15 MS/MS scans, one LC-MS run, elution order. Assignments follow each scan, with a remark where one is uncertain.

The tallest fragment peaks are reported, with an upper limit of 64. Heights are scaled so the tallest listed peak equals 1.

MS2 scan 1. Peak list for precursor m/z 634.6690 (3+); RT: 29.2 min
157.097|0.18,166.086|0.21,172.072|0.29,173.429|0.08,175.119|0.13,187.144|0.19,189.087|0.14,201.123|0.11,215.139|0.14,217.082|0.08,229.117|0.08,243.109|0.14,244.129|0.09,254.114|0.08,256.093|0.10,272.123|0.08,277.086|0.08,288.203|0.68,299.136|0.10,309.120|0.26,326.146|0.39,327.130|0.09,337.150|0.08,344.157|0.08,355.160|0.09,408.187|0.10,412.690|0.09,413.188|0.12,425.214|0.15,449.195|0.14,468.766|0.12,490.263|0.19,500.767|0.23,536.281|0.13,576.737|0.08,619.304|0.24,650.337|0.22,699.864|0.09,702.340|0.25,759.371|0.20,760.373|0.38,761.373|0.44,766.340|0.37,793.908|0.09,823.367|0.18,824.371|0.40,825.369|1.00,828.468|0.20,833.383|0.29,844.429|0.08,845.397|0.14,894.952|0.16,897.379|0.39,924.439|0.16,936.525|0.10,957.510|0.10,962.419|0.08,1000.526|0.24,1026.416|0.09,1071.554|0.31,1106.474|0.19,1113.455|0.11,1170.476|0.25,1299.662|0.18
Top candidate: ITTSTVDINESGGRPVQK
Certainty: very likely, 90%
Explained peaks:
m/z 187.14: a2
m/z 215.14: b2
m/z 536.28: y10²⁺
m/z 650.34: y12²⁺
m/z 699.86: y13²⁺
m/z 793.91: y15²⁺
m/z 828.47: y8
m/z 844.43: y16²⁺
m/z 894.95: y17²⁺
m/z 957.51: y9
m/z 1071.55: y10
m/z 1299.66: y12

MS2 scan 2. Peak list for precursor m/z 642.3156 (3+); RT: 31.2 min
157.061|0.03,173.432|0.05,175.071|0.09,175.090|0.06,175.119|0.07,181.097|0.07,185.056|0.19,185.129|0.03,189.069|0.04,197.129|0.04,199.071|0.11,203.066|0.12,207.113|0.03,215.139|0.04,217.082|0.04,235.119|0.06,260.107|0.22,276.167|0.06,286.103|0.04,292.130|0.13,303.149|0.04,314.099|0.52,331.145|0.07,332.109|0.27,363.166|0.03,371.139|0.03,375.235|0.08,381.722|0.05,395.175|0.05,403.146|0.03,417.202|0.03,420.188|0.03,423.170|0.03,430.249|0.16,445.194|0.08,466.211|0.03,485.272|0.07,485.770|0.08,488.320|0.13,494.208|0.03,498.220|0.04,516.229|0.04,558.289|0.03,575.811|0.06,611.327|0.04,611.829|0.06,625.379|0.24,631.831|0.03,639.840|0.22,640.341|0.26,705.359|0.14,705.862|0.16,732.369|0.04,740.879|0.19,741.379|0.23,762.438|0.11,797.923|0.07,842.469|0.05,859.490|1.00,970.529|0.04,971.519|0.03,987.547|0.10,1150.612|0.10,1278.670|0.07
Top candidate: DSEIAMGAYQPHHLVTR
Certainty: near certain, 99%
Explained peaks:
m/z 175.07: a2
m/z 175.12: y1
m/z 185.06: b2-H2O
m/z 185.13: internal IA
m/z 189.07: internal MG
m/z 199.07: internal SE-H2O
m/z 203.07: b2
m/z 217.08: internal SE
m/z 235.12: internal PH
m/z 260.11: internal AMG
m/z 276.17: y2
m/z 292.13: internal YQ
m/z 314.10: b3-H2O
m/z 331.15: internal AMGA
m/z 332.11: b3
m/z 363.17: internal AYQ
m/z 375.24: y3
m/z 381.72: y6²⁺
m/z 417.20: a4
m/z 420.19: internal GAYQ
m/z 423.17: internal MGAY
m/z 430.25: y7²⁺
m/z 445.19: b4
m/z 485.27: y8-H2O²⁺
m/z 485.77: y8-NH3²⁺
m/z 488.32: y4
m/z 498.22: b5-H2O
m/z 516.23: b5
m/z 575.81: y9²⁺
m/z 611.33: y10²⁺
m/z 625.38: y5
m/z 639.84: y11²⁺
m/z 640.34: y11²⁺ 13C
m/z 705.36: y12²⁺
m/z 705.86: y12²⁺ 13C
m/z 732.37: y13-NH3²⁺
m/z 740.88: y13²⁺
m/z 741.38: y13²⁺ 13C
m/z 762.44: y6
m/z 842.47: y7-NH3
m/z 859.49: y7
m/z 970.53: y8-NH3
m/z 987.55: y8
m/z 1150.61: y9
m/z 1278.67: y11

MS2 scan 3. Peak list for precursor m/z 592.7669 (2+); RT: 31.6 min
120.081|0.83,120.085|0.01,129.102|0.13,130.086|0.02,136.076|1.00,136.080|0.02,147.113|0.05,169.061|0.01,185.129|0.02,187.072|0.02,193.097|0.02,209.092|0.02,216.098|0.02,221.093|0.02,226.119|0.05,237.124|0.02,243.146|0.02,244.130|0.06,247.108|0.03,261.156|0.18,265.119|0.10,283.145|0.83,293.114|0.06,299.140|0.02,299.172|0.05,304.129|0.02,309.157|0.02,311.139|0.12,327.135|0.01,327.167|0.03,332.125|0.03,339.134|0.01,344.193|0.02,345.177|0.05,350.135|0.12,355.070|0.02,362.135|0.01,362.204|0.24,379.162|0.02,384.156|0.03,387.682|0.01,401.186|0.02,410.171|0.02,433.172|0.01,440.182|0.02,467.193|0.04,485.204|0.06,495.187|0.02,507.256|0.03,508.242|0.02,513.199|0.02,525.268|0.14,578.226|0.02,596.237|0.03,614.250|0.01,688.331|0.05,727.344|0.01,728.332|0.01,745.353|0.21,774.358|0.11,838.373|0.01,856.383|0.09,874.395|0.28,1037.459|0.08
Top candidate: FYEGYYTNK
Certainty: near certain, 99%
Explained peaks:
m/z 120.08: imm. F
m/z 129.10: y1-H2O
m/z 130.09: y1-NH3
m/z 136.08: imm. Y
m/z 147.11: y1
m/z 169.06: internal EG-H2O
m/z 187.07: internal EG
m/z 193.10: internal GY-CO
m/z 216.10: internal TN
m/z 221.09: internal GY
m/z 237.12: internal YT-CO
m/z 243.15: y2-H2O
m/z 244.13: y2-NH3
m/z 247.11: internal YT-H2O
m/z 261.16: y2
m/z 265.12: internal YT
m/z 283.15: a2
m/z 293.11: internal YE
m/z 299.14: internal YY-CO
m/z 311.14: b2
m/z 327.14: internal YY
m/z 332.13: internal YEG-H2O
m/z 344.19: y3-H2O
m/z 345.18: y3-NH3
m/z 350.14: internal YEG
m/z 362.20: y3
m/z 379.16: internal YTN
m/z 384.16: internal GYY
m/z 440.18: b3
m/z 485.20: internal GYYT
m/z 507.26: y4-H2O
m/z 508.24: y4-NH3
m/z 513.20: internal YEGY
m/z 525.27: y4
m/z 688.33: y5
m/z 727.34: y6-H2O
m/z 728.33: y6-NH3
m/z 745.35: y6
m/z 856.38: y7-H2O
m/z 874.40: y7
m/z 1037.46: y8

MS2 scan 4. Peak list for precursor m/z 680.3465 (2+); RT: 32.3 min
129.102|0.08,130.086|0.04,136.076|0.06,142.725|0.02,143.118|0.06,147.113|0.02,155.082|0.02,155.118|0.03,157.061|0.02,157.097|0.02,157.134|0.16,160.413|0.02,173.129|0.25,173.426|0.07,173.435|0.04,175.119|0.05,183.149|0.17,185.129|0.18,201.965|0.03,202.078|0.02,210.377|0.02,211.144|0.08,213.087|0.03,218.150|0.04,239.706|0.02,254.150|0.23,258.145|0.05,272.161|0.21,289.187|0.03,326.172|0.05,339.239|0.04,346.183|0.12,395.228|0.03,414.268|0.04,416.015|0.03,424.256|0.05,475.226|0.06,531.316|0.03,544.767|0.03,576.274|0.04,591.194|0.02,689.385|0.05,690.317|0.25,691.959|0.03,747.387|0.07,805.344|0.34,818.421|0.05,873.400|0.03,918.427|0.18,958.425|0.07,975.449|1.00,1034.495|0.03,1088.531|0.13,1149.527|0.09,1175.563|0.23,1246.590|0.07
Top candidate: LASIGLDNTEGNR
Certainty: near certain, 99%
Explained peaks:
m/z 157.13: a2
m/z 175.12: y1
m/z 185.13: b2
m/z 254.15: b3-H2O
m/z 258.15: internal SIG
m/z 272.16: b3
m/z 346.18: y3
m/z 424.26: b5-H2O
m/z 475.23: y4
m/z 544.77: y10²⁺
m/z 576.27: y5
m/z 690.32: y6
m/z 805.34: y7
m/z 918.43: y8
m/z 958.43: y9-NH3
m/z 975.45: y9
m/z 1088.53: y10
m/z 1175.56: y11

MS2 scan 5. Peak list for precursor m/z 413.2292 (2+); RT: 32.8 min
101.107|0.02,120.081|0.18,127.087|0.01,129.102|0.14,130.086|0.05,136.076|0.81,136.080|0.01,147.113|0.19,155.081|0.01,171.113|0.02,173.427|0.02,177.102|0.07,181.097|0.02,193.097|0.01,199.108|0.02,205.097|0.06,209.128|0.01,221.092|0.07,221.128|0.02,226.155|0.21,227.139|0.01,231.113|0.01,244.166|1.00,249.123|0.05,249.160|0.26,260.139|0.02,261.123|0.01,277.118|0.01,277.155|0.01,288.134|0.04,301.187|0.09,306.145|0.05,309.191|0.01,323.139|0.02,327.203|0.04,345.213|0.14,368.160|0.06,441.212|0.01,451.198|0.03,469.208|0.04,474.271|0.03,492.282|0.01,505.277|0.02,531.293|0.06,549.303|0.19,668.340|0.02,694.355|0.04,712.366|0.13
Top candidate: IYGFTPK
Certainty: near certain, 99%
Explained peaks:
m/z 101.11: imm. K
m/z 120.08: imm. F
m/z 129.10: y1-H2O
m/z 130.09: y1-NH3
m/z 136.08: imm. Y
m/z 147.11: y1
m/z 171.11: internal TP-CO
m/z 177.10: internal GF-CO
m/z 181.10: internal TP-H2O
m/z 193.10: internal YG-CO
m/z 199.11: internal TP
m/z 205.10: internal GF
m/z 221.09: internal YG
m/z 221.13: internal FT-CO
m/z 226.16: y2-H2O
m/z 227.14: y2-NH3
m/z 231.11: internal FT-H2O
m/z 244.17: y2
m/z 249.12: internal FT
m/z 249.16: a2
m/z 277.16: b2
m/z 288.13: internal GFT-H2O
m/z 306.15: internal GFT
m/z 327.20: y3-H2O
m/z 345.21: y3
m/z 368.16: internal YGF
m/z 469.21: internal YGFT
m/z 474.27: y4-H2O
m/z 492.28: y4
m/z 531.29: y5-H2O
m/z 549.30: y5
m/z 694.36: y6-H2O
m/z 712.37: y6

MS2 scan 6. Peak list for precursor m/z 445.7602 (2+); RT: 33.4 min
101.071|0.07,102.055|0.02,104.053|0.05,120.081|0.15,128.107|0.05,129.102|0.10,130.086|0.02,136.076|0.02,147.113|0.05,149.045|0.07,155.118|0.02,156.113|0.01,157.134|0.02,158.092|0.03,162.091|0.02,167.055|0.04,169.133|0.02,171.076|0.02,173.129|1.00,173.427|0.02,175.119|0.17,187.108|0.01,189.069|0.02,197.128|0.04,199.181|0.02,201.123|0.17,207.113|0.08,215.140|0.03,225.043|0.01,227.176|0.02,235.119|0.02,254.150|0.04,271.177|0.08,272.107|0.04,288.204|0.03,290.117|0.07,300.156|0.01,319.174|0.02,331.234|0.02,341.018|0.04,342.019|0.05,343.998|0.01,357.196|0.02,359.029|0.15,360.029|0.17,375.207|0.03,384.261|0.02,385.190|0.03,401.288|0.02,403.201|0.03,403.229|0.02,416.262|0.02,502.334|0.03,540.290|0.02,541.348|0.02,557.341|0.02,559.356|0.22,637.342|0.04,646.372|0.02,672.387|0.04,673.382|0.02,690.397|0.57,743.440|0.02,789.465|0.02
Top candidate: TVMGTIIR
Certainty: near certain, 99%
Explained peaks:
m/z 104.05: imm. M
m/z 158.09: y1-NH3
m/z 173.13: a2
m/z 175.12: y1
m/z 189.07: internal MG
m/z 197.13: internal TI-H2O
m/z 199.18: internal II-CO
m/z 201.12: b2
m/z 215.14: internal TI
m/z 227.18: internal II
m/z 271.18: y2-NH3
m/z 272.11: internal MGT-H2O
m/z 288.20: y2
m/z 290.12: internal MGT
m/z 384.26: y3-NH3
m/z 401.29: y3
m/z 403.20: internal MGTI
m/z 502.33: y4
m/z 541.35: y5-H2O
m/z 559.36: y5
m/z 672.39: y6-H2O
m/z 690.40: y6
m/z 789.47: y7

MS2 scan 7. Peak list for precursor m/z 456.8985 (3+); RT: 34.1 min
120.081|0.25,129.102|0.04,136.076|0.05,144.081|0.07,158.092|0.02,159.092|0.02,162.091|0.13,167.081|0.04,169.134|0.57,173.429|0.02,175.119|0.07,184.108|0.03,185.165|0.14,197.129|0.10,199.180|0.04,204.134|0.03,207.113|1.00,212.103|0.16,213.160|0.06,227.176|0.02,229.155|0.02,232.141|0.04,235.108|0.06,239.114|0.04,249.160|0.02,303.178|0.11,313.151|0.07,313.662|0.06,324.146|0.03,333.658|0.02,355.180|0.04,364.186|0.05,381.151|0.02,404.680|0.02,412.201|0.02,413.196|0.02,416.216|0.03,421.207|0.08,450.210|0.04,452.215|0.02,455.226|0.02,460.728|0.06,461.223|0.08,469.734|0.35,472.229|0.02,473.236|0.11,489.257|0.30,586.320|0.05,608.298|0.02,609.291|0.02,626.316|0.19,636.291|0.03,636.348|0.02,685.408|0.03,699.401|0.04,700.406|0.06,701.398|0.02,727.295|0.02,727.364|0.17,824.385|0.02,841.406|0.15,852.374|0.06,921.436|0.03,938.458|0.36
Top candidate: SFPVPNTHWAGR
Certainty: near certain, 99%
Explained peaks:
m/z 120.08: imm. F
m/z 158.09: y1-NH3
m/z 159.09: imm. W
m/z 169.13: internal PV-CO
m/z 175.12: y1
m/z 184.11: internal PN-CO
m/z 197.13: internal PV
m/z 207.11: a2
m/z 212.10: internal PN
m/z 232.14: y2
m/z 235.11: b2
m/z 239.11: internal TH
m/z 303.18: y3
m/z 313.15: internal PNT
m/z 313.66: y5²⁺
m/z 324.15: internal HW
m/z 355.18: y6-H2O²⁺
m/z 364.19: y6²⁺
m/z 412.20: y7-H2O²⁺
m/z 421.21: y7²⁺
m/z 450.21: internal PNTH
m/z 460.73: y8-H2O²⁺
m/z 461.22: y8-NH3²⁺
m/z 469.73: y8²⁺
m/z 472.23: y4-NH3
m/z 489.26: y4
m/z 609.29: y5-NH3
m/z 626.32: y5
m/z 636.29: internal PNTHW
m/z 727.36: y6
m/z 824.39: y7-NH3
m/z 841.41: y7
m/z 921.44: y8-NH3
m/z 938.46: y8
Further peaks fit a co-eluting peptide: LVIIGPDGK (2+, m/z 456.28): y2 204.13, b2 213.16, y4 416.22, y5 473.24, y6 586.32, y7 699.40

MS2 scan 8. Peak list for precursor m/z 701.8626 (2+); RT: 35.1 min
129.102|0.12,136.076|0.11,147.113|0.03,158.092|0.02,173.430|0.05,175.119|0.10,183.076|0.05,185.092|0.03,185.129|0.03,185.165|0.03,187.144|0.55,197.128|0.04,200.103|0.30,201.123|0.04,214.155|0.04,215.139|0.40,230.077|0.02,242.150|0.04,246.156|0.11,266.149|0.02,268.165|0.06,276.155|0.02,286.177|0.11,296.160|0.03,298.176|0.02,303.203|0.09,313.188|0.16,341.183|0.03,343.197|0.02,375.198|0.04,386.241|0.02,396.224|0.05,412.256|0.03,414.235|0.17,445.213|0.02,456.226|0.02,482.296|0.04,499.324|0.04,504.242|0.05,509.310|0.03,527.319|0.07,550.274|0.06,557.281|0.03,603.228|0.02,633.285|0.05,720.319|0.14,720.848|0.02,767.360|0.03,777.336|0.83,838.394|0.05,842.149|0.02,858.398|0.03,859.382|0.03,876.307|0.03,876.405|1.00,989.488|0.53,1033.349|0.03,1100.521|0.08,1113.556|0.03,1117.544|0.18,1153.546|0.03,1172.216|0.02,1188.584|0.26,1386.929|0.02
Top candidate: TLAQIVGSEEEAR
Certainty: likely, 75%
Explained peaks:
m/z 158.09: y1-NH3
m/z 175.12: y1
m/z 185.13: internal LA
m/z 187.14: a2
m/z 197.13: b2-H2O
m/z 200.10: internal AQ
m/z 214.16: internal QI-CO
m/z 215.14: b2
m/z 242.15: internal QI
m/z 246.16: y2
m/z 268.17: b3-H2O
m/z 286.18: b3
m/z 313.19: internal LAQ
m/z 375.20: y3
m/z 386.24: a4
m/z 396.22: b4-H2O
m/z 412.26: internal AQIV
m/z 414.24: b4
m/z 499.32: a5
m/z 504.24: y4
m/z 509.31: b5-H2O
m/z 527.32: b5
m/z 550.27: y10-H2O²⁺
m/z 633.29: y5
m/z 720.32: y6
m/z 777.34: y7
m/z 858.40: y8-H2O
m/z 859.38: y8-NH3
m/z 876.41: y8
m/z 989.49: y9
m/z 1100.52: y10-NH3
m/z 1117.54: y10
m/z 1188.58: y11

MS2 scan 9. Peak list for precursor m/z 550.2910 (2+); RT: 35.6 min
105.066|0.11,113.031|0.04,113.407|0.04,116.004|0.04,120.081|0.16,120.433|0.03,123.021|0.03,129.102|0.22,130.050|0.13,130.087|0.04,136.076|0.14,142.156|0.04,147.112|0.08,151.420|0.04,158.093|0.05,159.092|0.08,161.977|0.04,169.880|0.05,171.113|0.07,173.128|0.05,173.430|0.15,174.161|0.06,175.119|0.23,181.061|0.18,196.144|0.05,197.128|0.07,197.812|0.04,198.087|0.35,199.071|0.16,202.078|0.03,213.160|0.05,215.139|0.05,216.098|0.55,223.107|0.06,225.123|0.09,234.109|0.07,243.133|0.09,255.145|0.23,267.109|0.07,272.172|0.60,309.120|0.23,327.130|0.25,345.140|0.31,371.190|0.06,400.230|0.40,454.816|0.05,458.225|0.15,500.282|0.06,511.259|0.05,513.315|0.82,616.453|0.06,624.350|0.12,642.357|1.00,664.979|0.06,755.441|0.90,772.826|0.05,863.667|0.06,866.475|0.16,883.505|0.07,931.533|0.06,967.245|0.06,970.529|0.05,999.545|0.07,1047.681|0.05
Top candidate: (+42.01)-SSQLEIQPR
Certainty: near certain, 99%
Explained peaks:
m/z 130.05: b1
m/z 158.09: y1-NH3
m/z 175.12: y1
m/z 198.09: internal SQ-H2O
m/z 199.07: b2-H2O
m/z 215.14: internal LE-CO
m/z 216.10: internal SQ
m/z 225.12: internal LE-H2O
m/z 243.13: internal LE
m/z 255.15: y2-NH3
m/z 272.17: y2
m/z 327.13: b3-H2O
m/z 345.14: b3
m/z 371.19: internal QLE
m/z 400.23: y3
m/z 458.23: b4
m/z 513.32: y4
m/z 624.35: y5-H2O
m/z 642.36: y5
m/z 755.44: y6
m/z 866.48: y7-NH3
m/z 883.51: y7
m/z 970.53: y8

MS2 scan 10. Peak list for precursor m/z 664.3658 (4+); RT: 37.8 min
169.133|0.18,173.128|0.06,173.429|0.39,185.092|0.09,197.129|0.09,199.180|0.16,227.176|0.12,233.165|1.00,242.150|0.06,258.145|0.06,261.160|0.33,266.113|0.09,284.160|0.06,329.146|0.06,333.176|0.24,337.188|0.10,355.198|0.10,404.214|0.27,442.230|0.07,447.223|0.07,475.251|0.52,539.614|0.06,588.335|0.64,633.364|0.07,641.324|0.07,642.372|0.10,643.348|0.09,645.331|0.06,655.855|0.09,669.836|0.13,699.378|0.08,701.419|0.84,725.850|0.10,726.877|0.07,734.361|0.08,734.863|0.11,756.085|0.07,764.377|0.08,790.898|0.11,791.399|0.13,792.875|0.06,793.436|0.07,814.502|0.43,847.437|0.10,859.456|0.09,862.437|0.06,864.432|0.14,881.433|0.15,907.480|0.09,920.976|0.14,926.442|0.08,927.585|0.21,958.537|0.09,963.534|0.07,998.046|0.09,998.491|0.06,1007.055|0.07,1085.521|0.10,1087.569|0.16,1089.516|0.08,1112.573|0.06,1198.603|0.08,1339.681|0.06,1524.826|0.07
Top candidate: FLEGPVSGSKKPAEDGQLIILAAGEK
Certainty: very likely, 90%
Explained peaks:
m/z 169.13: internal PV-CO
m/z 197.13: internal PV
m/z 199.18: internal LI-CO
m/z 227.18: internal LI
m/z 233.17: a2
m/z 242.15: internal QL
m/z 258.15: y2-H2O
m/z 261.16: b2
m/z 284.16: internal PVS
m/z 329.15: internal AAGE
m/z 333.18: y3
m/z 404.21: y4
m/z 447.22: b4
m/z 475.25: y5
m/z 588.34: y6
m/z 643.35: b6
m/z 701.42: y7
m/z 791.40: b16-H2O²⁺
m/z 814.50: y8
m/z 864.43: b17²⁺
m/z 920.98: b18²⁺
m/z 927.59: y9
m/z 998.05: y20-NH3²⁺
m/z 1524.83: y15

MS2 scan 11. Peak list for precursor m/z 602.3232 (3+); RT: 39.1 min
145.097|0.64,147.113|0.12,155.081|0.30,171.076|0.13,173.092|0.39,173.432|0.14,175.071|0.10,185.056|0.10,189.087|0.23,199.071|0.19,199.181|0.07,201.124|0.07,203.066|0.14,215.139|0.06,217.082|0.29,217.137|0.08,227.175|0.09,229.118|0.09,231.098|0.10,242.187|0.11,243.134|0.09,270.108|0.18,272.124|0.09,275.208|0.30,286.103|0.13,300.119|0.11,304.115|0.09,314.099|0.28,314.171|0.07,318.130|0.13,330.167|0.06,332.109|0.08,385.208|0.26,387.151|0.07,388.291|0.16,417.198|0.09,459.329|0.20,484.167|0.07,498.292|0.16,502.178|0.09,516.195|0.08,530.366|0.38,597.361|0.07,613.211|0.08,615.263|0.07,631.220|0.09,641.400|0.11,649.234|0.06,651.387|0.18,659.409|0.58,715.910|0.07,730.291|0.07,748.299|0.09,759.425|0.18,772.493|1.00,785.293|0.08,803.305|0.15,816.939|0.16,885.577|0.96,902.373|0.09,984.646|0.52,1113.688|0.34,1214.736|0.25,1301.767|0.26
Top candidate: ATDSESTEVILEAALKK
Certainty: near certain, 99%
Explained peaks:
m/z 145.10: a2
m/z 147.11: y1
m/z 155.08: b2-H2O
m/z 171.08: internal ST-H2O
m/z 173.09: b2
m/z 175.07: internal DS-CO
m/z 185.06: internal DS-H2O
m/z 189.09: internal ST
m/z 199.07: internal TD-H2O
m/z 199.18: internal IL-CO
m/z 201.12: internal EV-CO
m/z 203.07: internal DS
m/z 215.14: internal LE-CO
m/z 217.08: internal TD
m/z 227.18: internal IL
m/z 229.12: internal EV
m/z 231.10: internal TE
m/z 242.19: internal LK
m/z 243.13: internal LE
m/z 270.11: b3-H2O
m/z 272.12: internal EAA
m/z 275.21: y2
m/z 286.10: internal TDS-H2O
m/z 300.12: internal EST-H2O
m/z 304.12: internal TDS
m/z 314.10: internal DSE-H2O
m/z 314.17: internal LEA
m/z 318.13: internal EST
m/z 330.17: internal TEV
m/z 332.11: internal DSE
m/z 385.21: internal LEAA
m/z 388.29: y3
m/z 417.20: internal STEV
m/z 459.33: y4
m/z 530.37: y5
m/z 641.40: y6-H2O
m/z 651.39: y12²⁺
m/z 659.41: y6
m/z 715.91: y13²⁺
m/z 759.43: y14²⁺
m/z 772.49: y7
m/z 803.31: b8-H2O
m/z 816.94: y15²⁺
m/z 885.58: y8
m/z 902.37: b9-H2O
m/z 984.65: y9
m/z 1113.69: y10
m/z 1214.74: y11
m/z 1301.77: y12

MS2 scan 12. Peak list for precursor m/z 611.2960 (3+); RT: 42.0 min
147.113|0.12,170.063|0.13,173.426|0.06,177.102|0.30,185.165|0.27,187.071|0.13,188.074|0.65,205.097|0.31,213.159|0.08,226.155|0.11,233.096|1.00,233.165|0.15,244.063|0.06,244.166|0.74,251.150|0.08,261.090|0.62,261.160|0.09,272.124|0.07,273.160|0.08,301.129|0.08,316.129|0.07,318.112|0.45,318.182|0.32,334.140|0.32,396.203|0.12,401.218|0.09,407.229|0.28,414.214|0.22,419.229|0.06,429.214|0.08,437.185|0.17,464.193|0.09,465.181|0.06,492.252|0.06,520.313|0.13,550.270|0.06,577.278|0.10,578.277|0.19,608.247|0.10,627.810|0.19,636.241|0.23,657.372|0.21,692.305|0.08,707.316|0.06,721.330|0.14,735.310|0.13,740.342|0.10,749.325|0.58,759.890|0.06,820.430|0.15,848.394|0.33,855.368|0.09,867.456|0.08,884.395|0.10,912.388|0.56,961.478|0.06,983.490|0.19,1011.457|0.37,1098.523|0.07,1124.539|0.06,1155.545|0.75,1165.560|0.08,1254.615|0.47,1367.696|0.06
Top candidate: MEGFLVGDYYHLYPK
Certainty: near certain, 99%
Explained peaks:
m/z 147.11: y1
m/z 177.10: internal GF-CO
m/z 185.17: internal LV-CO
m/z 187.07: internal EG
m/z 205.10: internal GF
m/z 213.16: internal LV
m/z 226.16: y2-H2O
m/z 233.10: a2
m/z 233.17: internal FL-CO
m/z 244.17: y2
m/z 251.15: internal HL
m/z 261.09: b2
m/z 261.16: internal FL
m/z 272.12: internal VGD
m/z 301.13: internal YH
m/z 316.13: internal EGF-H2O
m/z 318.11: b3
m/z 318.18: internal GFL
m/z 334.14: internal EGF
m/z 407.23: y3
m/z 414.21: internal YHL
m/z 437.19: a4
m/z 464.19: internal YYH
m/z 465.18: b4
m/z 492.25: y7²⁺
m/z 520.31: y4
m/z 577.28: internal YYHL
m/z 578.28: y9²⁺
m/z 627.81: y10²⁺
m/z 657.37: y5
m/z 820.43: y6
m/z 983.49: y7
m/z 1098.52: y8
m/z 1155.55: y9
m/z 1254.62: y10
m/z 1367.70: y11

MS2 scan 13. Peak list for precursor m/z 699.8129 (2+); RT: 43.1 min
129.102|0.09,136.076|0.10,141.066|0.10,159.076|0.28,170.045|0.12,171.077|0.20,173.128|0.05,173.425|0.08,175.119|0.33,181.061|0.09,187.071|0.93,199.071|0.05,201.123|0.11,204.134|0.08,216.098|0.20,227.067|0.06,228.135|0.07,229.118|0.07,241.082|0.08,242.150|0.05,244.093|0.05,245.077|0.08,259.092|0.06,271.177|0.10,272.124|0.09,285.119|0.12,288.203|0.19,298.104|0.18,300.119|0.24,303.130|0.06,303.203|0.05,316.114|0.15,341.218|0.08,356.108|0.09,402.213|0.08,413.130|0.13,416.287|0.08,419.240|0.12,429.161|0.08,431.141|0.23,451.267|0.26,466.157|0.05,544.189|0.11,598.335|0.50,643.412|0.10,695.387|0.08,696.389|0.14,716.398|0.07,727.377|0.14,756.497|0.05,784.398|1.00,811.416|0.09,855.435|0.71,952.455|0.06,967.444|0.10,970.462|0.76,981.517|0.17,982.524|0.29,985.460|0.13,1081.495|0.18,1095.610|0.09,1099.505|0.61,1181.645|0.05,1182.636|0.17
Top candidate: (+42.01)-AGEEDAGEFYLR
Certainty: near certain, 99%
Explained peaks:
m/z 136.08: imm. Y
m/z 159.08: internal GE-CO
m/z 171.08: b2
m/z 175.12: y1
m/z 187.07: internal GE
m/z 227.07: internal ED-H2O
m/z 241.08: internal EE-H2O
m/z 244.09: internal DAG
m/z 245.08: internal ED
m/z 259.09: internal EE
m/z 271.18: y2-NH3
m/z 272.12: a3
m/z 288.20: y2
m/z 298.10: internal GEE-H2O
m/z 300.12: b3
m/z 316.11: internal GEE
m/z 429.16: b4
m/z 431.14: internal GEED
m/z 451.27: y3
m/z 544.19: b5
m/z 598.34: y4
m/z 727.38: y5
m/z 784.40: y6
m/z 855.44: y7
m/z 952.46: y8-H2O
m/z 970.46: y8
m/z 1081.50: y9-H2O
m/z 1099.51: y9

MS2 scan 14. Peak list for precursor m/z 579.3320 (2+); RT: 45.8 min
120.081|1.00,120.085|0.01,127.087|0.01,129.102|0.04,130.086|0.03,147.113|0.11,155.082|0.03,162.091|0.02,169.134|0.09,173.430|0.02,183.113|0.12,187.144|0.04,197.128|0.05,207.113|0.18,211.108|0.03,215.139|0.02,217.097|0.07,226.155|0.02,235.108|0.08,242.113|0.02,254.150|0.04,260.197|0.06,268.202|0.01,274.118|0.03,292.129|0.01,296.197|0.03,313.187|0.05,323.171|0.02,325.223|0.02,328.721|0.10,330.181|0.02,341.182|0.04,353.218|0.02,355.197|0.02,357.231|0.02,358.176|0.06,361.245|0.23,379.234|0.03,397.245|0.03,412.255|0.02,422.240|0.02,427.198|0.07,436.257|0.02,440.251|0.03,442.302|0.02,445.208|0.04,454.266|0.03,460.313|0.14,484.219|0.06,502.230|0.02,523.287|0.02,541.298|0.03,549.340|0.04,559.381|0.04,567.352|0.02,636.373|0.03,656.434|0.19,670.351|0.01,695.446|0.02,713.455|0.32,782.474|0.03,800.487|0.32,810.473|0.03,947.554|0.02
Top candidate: (-17.03)-QVFSGPIVTVK
Certainty: very likely, 95%
Explained peaks:
m/z 120.08: imm. F
m/z 127.09: internal GP-CO
m/z 129.10: y1-H2O
m/z 130.09: y1-NH3
m/z 147.11: y1
m/z 155.08: internal GP
m/z 183.11: a2
m/z 207.11: internal FS-CO
m/z 211.11: b2
m/z 217.10: internal FS-H2O
m/z 235.11: internal FS
m/z 242.11: internal SGP
m/z 274.12: internal FSG-H2O
m/z 292.13: internal FSG
m/z 328.72: y6²⁺
m/z 330.18: a3
m/z 355.20: internal SGPI
m/z 357.23: y7²⁺
m/z 358.18: b3
m/z 427.20: b4-H2O
m/z 445.21: b4
m/z 484.22: b5-H2O
m/z 502.23: b5
m/z 559.38: y5
m/z 656.43: y6
m/z 695.45: y7-H2O
m/z 713.46: y7
m/z 782.47: y8-H2O
m/z 800.49: y8
m/z 947.55: y9

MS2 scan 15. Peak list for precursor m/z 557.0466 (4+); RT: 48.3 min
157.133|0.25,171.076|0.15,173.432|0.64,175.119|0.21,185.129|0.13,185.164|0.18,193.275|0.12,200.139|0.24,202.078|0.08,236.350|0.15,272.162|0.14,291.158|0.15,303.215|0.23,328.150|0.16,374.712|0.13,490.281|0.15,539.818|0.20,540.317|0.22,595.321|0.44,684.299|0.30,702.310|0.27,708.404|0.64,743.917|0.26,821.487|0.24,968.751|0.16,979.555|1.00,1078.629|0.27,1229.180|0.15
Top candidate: DMKPETFANLVSAILYEKR
Certainty: very likely, 90%
Explained peaks:
m/z 157.13: internal AI-CO
m/z 175.12: y1
m/z 185.13: internal AI
m/z 272.16: internal SAI
m/z 303.22: y2
m/z 328.15: internal PET
m/z 490.28: y8²⁺
m/z 539.82: y9²⁺
m/z 540.32: y9²⁺ 13C
m/z 595.32: y4
m/z 684.30: b6-H2O
m/z 702.31: b6
m/z 708.40: y5
m/z 821.49: y6
m/z 979.56: y8
m/z 1078.63: y9

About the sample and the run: Digestion: trypsin. The instrument in this experiment was Orbitrap Fusion; ions were fragmented by HCD.